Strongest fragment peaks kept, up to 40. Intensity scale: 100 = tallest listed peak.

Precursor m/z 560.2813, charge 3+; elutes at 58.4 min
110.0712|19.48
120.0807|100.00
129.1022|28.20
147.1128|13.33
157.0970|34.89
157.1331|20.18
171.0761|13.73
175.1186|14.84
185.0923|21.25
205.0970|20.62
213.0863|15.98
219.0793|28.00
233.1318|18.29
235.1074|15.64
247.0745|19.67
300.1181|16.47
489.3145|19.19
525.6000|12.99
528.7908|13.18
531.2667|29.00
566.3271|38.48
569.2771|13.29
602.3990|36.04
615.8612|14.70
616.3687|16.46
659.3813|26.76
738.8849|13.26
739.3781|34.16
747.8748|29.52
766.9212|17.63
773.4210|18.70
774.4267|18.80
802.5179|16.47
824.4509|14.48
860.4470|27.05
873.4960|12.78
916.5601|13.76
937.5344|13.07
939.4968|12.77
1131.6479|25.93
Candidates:
  SPDFVGHTVAVHNGNK	85%
PTMs: none
Elemental formula: C73H111N23O23
Theoretical neutral mass: 1677.8223 Da
Mass error: -0.1 ppm
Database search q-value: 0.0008
Neutral mass: 1677.822 Da
Annotation:
imm. F	120.0807
a2	157.0970
y7	739.3781
y14++	747.8748
y15+++	531.2667
y1-H2O	129.1022
b2	185.0923
imm. H	110.0712
b3	300.1181
y1	147.1128
y5	569.2771
y9	939.4968

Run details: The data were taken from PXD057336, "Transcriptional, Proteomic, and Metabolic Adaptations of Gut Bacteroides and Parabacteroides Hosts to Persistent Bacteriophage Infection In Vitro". Peptides were generated by digestion with trypsin. Measured on Orbitrap Exploris 480 (HCD).